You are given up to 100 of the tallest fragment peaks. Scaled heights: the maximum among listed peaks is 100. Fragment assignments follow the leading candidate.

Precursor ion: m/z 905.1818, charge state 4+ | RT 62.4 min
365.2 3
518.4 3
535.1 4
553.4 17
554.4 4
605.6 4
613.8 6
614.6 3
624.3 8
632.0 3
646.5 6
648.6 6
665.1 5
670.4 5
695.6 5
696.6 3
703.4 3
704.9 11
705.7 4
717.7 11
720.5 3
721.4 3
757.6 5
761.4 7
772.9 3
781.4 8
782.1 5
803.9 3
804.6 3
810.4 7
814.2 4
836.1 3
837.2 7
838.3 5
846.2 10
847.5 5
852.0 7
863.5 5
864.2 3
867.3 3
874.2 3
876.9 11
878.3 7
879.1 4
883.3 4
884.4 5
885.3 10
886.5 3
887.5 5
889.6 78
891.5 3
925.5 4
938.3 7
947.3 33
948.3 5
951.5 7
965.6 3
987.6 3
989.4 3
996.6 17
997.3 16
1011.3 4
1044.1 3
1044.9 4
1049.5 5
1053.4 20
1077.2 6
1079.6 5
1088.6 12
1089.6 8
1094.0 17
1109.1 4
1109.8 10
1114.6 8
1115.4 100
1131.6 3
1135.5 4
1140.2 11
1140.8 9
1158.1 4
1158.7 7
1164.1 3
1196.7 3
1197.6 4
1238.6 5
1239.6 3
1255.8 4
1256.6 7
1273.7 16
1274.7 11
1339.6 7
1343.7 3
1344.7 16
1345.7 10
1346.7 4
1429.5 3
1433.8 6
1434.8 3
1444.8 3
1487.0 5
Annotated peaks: {"646.5": "y5", "717.7": "y13(2+)", "761.4": "y6", "846.2": "y15(2+)", "889.6": "y23(3+) or b15-H2O(2+)", "947.3": "y17(2+)", "951.5": "b8", "996.6": "y18(2+)", "1053.4": "y19(2+)", "1079.6": "b9", "1140.2": "y20(2+)", "1196.7": "y21(2+)", "1339.6": "b11"}
Proposed sequence: DVMQNHLLQM(ox)LC(pam)LVAMEKPASTNSDDVRDEK - fair, 70%

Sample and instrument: The material is from Homo sapiens. Recorded for this sample: genotype: G6PD site-specific acetyl-lysine K497; extract: in-gel trypsin digest of G6PD band. Digestion was done with trypsin. The measurements used LTQ Orbitrap as the mass spectrometer and CID for fragmentation. The fragment scans are low resolution (about ±0.5 m/z).